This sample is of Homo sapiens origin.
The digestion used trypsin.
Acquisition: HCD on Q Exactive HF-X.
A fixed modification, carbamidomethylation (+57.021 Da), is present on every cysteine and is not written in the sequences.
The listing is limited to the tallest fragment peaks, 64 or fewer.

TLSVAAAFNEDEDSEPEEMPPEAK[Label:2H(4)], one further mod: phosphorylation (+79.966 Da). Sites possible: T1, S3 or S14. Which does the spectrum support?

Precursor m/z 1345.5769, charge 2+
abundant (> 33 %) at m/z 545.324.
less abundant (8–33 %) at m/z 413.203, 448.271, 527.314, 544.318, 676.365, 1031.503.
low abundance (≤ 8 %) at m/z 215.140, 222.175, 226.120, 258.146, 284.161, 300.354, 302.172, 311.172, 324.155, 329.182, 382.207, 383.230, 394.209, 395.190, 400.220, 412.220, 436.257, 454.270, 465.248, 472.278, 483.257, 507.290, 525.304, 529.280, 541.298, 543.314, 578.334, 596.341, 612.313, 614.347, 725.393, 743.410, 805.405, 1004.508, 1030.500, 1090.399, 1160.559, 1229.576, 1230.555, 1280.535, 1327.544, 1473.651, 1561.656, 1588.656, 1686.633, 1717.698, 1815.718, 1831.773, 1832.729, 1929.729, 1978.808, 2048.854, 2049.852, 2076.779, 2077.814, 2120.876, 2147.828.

A fit to b(6) at 543.314, y(11) at 1327.544 and y(17) at 2076.779 is obtained with S14 and not with S3. It is S14, and not T1, that fits b(2) at 215.140, y(11) at 1327.544 and y(17) at 2076.779. S14 is the modified position, so the peptide reads TLSVAAAFNEDEDS[Phospho]EPEEMPPEAK[Label:2H(4)].

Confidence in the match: very high
Fragment assignments:
222.175	y(2)
448.271	y(4)
545.324	y(5)
676.365	y(6)
805.405	y(7)
1031.503	y(9)
1160.559	y(10)
1327.544	y(11)
1686.633	y(14)
1929.729	y(16)
2076.779	y(17)
2147.828	y(18)
215.140	b(2)
302.172	b(3)
472.278	b(5)
543.314	b(6)
614.347	b(7)
1004.508	b(10)
527.314	y(5)-H2O
1229.576	y(11)-H3PO4
1473.651	y(13)-H3PO4
1588.656	y(14)-H3PO4
1717.698	y(15)-H3PO4
1831.773	y(16)-H3PO4
1978.808	y(17)-H3PO4
2049.852	y(18)-H3PO4
2120.876	y(19)-H3PO4
284.161	b(3)-H2O
383.230	b(4)-H2O
454.270	b(5)-H2O
525.304	b(6)-H2O
596.341	b(7)-H2O
743.410	b(8)-H2O
1230.555	b(12)-H2O
1561.656	b(15)-H3PO4
258.146	internal-SVA
324.155	internal-PPE
329.182	internal-SVAA
395.190	internal-PPEA